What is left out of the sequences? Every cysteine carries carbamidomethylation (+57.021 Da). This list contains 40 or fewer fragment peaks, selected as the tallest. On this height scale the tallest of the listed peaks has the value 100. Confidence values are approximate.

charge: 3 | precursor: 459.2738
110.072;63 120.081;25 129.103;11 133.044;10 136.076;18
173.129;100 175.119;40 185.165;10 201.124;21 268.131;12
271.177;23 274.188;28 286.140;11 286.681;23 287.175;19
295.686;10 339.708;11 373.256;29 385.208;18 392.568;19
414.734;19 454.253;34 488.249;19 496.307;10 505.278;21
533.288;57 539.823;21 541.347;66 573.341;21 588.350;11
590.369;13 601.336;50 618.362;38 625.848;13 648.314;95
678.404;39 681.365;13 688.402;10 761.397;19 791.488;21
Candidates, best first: {"SIPSTVIHPAVVR": "confident, 99%"}
Mods: none; Formula: C62H106N18O17; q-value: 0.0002; From protein: Translation initiation factor eIF2B subunit delta (EIF2B4, A0A8V0Y022); Position in protein: 419-431; Taxon: Gallus gallus
Interpreted peaks:
110.072;63(immonium H) 120.081;25(unassigned) 129.103;11(unassigned) 133.044;10(unassigned) 136.076;18(unassigned)
173.129;100(a(2)+) 175.119;40(y(1)+) 185.165;10(unassigned) 201.124;21(b(2)+) 268.131;12(int. PST-H2O)
271.177;23(y(5)++) 274.188;28(y(2)+) 286.140;11(int. PST) 286.681;23(unassigned) 287.175;19(unassigned)
295.686;10(unassigned) 339.708;11(y(6)++) 373.256;29(y(3)+) 385.208;18(b(4)+) 392.568;19(y(11)+++)
414.734;19(unassigned) 454.253;34(unassigned) 488.249;19(unassigned) 496.307;10(y(9)++) 505.278;21(unassigned)
533.288;57(unassigned) 539.823;21(y(10)++) 541.347;66(y(5)+) 573.341;21(unassigned) 588.350;11(y(11)++)
590.369;13(unassigned) 601.336;50(unassigned) 618.362;38(unassigned) 625.848;13(unassigned) 648.314;95(unassigned)
678.404;39(y(6)+) 681.365;13(unassigned) 688.402;10(unassigned) 761.397;19(unassigned) 791.488;21(y(7)+)

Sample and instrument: A survey of the proteomes of about 100 taxonomically diverse organisms from all kingdoms of life (bacteria, archaea, protists, fungi, plants, animals), measured with one standardized workflow using a microstructured chromatography column. Eukaryotic digests were split into 8 high-pH reversed-phase fractions, while prokaryotes were measured as single runs. The data are used to compare proteome composition across species and to train peptide property prediction. Conditions of this sample: organism: Gallus gallus; fraction: high-pH fraction 7. Enzymatic digestion was performed using trypsin. Acquisition: HCD on Q Exactive.